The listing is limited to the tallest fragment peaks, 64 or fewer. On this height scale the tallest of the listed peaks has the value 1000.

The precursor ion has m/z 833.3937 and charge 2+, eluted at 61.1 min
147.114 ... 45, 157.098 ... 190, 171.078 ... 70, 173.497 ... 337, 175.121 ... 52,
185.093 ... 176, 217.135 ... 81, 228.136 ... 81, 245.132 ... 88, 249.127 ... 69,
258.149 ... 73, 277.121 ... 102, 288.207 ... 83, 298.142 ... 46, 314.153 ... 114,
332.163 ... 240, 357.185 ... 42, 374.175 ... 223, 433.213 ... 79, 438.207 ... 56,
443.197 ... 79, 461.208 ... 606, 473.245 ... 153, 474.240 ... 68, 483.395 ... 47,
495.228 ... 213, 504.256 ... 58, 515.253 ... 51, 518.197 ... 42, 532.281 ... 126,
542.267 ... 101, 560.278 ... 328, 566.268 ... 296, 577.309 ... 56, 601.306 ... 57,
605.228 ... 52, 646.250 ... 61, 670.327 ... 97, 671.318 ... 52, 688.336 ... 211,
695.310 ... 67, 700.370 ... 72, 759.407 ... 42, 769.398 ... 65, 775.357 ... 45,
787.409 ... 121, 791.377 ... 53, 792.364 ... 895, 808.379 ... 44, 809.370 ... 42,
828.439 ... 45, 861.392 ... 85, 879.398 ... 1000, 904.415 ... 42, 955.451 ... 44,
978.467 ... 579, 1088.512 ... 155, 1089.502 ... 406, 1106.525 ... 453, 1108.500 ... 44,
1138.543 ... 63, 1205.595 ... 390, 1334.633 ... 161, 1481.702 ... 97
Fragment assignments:
| m/z | ion |
|---|---|
| 147.114 | y1 |
| 157.098 | a2 |
| 185.093 | b2 |
| 217.135 | internal PF-CO |
| 228.136 | internal VQ |
| 245.132 | internal PF |
| 249.127 | internal FE-CO |
| 258.149 | y2-NH3 |
| 277.121 | internal FE |
| 298.142 | internal PEA |
| 314.153 | b3-H2O |
| 332.163 | b3 |
| 374.175 | internal PFE |
| 433.213 | a4 |
| 438.207 | y3 |
| 443.197 | b4-H2O |
| 461.208 | b4 |
| 473.245 | internal PFEV |
| 495.228 | y4 |
| 518.197 | internal PEAGM(diox) |
| 532.281 | a5 |
| 542.267 | b5-H2O |
| 560.278 | b5 |
| 566.268 | y5 |
| 601.306 | internal PFEVQ |
| 670.327 | b6-H2O |
| 688.336 | b6 |
| 695.310 | y6 |
| 700.370 | internal PFEVQV |
| 759.407 | a7 |
| 769.398 | b7-H2O |
| 787.409 | b7 |
| 792.364 | y7 |
| 861.392 | y8-H2O |
| 879.398 | y8 |
| 978.467 | y9 |
| 1088.512 | y10-H2O |
| 1089.502 | y10-NH3 |
| 1106.525 | y10 |
| 1205.595 | y11 |
| 1334.633 | y12 |
| 1481.702 | y13 |
Assignment: SPFEVQVSPEAGM(diox)QK
How sure: fairly high, 90%
Alternative assignments: none
Mods: dioxidation on M13
Formula: C71H112N18O26S
Calculated mass: 1664.7716 Da
Precursor error: +0.8 ppm
Explained intensity: 86%
Observed mass: 1664.773 Da
Residues whose order the peaks leave open: S1-P2, M13-Q14

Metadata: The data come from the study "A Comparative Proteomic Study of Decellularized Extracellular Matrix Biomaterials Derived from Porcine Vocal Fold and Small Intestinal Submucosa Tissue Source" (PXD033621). The sample was obtained from Sus scrofa. Experimental condition: material: small intestinal submucosa; treatment: decellularized (commercial). Digestion of the proteins employed trypsin. Data were collected on Orbitrap Fusion.